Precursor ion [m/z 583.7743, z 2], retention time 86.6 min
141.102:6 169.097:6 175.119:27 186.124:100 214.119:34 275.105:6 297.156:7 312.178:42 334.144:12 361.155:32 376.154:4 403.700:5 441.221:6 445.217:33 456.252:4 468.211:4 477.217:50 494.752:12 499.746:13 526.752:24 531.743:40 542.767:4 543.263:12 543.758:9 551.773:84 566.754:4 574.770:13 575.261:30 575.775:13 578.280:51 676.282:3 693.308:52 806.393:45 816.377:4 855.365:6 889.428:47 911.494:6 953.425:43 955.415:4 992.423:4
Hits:
1. NVM[+15.9949]IDHEHR [0.99]
Mods: oxidation on M3; Elemental formula: C47H75N17O16S; Monoisotopic mass: 1165.5298 Da; Share of listed intensity explained: 84%; Bond coverage: 8 of 8; Precursor neutral mass: 1165.534 Da
What each peak is: 175.119 is y1+, 186.124 is a2+, 214.119 is b2+, 297.156 is b3-CH4SO+, 312.178 is y2+, 361.155 is b3+, 376.154 is internal M[+15.9949]ID, 403.700 is y6++, 441.221 is y3+, 445.217 is y7-CH4SO++, 468.211 is y7-H2O++, 477.217 is y7++, 494.752 is y8-CH4SO++, 526.752 is y8++, 551.773 is precursor-CH4SO++, 574.770 is precursor-H2O++, 575.261 is precursor-NH3++, 578.280 is y4+, 676.282 is y5-NH3+, 693.308 is y5+, 806.393 is y6+, 855.365 is b7+, 889.428 is y7-CH4SO+, 953.425 is y7+, 992.423 is b8+

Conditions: Source species: Homo sapiens. Recorded for this sample: extract: multidrug inhibitor bead kinase enrichment; method: 2 m monolithic silica-C18 column, Q Exactive. Precursor fragmentation: HCD.